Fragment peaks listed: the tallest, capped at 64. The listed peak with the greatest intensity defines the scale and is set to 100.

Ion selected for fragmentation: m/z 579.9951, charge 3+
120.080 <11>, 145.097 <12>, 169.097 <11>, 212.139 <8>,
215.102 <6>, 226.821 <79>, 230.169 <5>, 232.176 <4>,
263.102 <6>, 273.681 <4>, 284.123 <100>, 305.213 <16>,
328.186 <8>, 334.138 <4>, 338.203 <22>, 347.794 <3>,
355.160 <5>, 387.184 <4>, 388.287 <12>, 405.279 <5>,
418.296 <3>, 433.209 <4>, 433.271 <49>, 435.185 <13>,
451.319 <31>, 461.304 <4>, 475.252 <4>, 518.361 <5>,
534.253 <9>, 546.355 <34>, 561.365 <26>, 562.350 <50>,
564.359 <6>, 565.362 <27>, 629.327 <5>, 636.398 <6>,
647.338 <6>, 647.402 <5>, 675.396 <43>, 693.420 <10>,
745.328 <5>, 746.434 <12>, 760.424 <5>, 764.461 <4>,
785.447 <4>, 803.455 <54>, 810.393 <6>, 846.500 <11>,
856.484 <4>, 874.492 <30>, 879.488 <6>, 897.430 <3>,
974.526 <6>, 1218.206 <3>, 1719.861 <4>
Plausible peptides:
  TAFDVILVDAGANK(tmtpro): confident, 99%
Mods: a TMTpro tag on K14 | Bond coverage: 10 of 13 | Protein match: Large ribosomal subunit protein bL12 (rplL, Q6MJ06) | Protein positions: 54-67 | Precursor neutral mass: 1736.963 Da
What each peak is: [(120.080, "immonium F"), (145.097, "a2"), (305.213, "whole tag"), (435.185, "b4"), (451.319, "y1"), (534.253, "b5"), (565.362, "y2"), (629.327, "b6-H2O"), (636.398, "y3"), (647.338, "b6"), (693.420, "y4"), (760.424, "b7"), (764.461, "y5"), (879.488, "y6"), (974.526, "b9")]

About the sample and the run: Peptides were generated by digestion with trypsin. Instrument used: Orbitrap Fusion Lumos.